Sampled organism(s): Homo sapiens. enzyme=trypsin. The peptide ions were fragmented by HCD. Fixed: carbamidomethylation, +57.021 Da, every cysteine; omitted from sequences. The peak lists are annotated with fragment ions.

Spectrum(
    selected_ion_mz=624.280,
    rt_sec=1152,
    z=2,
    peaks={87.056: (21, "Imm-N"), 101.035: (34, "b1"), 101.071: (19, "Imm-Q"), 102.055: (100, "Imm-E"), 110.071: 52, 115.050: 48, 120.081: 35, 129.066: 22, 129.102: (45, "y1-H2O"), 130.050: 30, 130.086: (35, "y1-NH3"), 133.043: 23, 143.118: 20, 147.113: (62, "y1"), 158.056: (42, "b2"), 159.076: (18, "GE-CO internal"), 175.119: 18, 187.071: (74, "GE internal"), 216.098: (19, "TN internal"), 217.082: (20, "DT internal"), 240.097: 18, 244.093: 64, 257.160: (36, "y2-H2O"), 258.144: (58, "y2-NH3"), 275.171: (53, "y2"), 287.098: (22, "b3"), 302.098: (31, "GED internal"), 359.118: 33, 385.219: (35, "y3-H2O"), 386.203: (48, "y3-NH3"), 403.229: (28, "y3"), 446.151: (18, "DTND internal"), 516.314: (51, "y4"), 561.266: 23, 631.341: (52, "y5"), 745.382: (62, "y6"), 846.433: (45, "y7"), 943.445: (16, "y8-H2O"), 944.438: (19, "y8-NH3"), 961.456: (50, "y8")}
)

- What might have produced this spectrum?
  [Carbamyl]-GGEDTNDLQQK
Confidence in the match: very strong, 99%

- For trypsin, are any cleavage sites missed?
  No, none.

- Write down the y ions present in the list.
  y1, y2, y3, y4, y5, y6, y7 and y8.

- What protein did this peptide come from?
  Protein Wiz (WIZ, O95785), residues 1550 to 1560.